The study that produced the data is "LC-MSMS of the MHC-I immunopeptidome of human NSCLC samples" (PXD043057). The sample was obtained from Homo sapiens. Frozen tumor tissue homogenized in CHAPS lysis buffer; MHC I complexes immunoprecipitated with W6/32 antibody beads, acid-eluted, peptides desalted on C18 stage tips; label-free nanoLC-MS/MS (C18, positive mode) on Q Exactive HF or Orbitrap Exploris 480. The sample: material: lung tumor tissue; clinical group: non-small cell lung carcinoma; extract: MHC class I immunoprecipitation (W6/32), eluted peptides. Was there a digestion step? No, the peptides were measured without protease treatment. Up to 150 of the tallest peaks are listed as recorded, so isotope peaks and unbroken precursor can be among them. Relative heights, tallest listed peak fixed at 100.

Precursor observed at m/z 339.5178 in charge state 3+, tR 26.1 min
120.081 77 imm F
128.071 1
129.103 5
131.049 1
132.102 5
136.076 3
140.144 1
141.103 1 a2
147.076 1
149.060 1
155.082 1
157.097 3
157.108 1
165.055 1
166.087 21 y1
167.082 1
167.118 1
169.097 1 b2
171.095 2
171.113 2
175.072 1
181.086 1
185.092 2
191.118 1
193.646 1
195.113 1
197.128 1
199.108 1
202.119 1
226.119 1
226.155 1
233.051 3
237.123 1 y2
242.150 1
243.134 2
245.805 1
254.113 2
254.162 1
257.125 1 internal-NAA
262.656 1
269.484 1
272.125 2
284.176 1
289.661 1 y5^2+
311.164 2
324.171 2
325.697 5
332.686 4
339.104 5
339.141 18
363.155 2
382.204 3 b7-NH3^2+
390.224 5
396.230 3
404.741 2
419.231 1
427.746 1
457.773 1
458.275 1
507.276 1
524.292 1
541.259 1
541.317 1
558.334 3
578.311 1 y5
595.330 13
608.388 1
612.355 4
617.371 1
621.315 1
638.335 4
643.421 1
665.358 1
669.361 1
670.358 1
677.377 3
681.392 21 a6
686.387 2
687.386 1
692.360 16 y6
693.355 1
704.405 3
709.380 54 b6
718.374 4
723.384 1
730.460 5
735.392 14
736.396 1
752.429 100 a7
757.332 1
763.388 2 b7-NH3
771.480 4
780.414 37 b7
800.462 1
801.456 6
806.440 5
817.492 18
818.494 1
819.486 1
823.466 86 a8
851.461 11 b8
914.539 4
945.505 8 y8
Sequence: APRNRNAAF
Probability: 98%
Modified residues: none
Chemical formula: C43H69N17O12
Calculated mass: 1015.5312 Da
Error: +0.4 ppm
Matched intensity: 68%
Backbone bonds with an ion: 7 of 8
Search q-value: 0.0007
Protein's organism: Homo sapiens
Observed mass: 1015.532 Da
Residues whose order the peaks leave open: R5-N6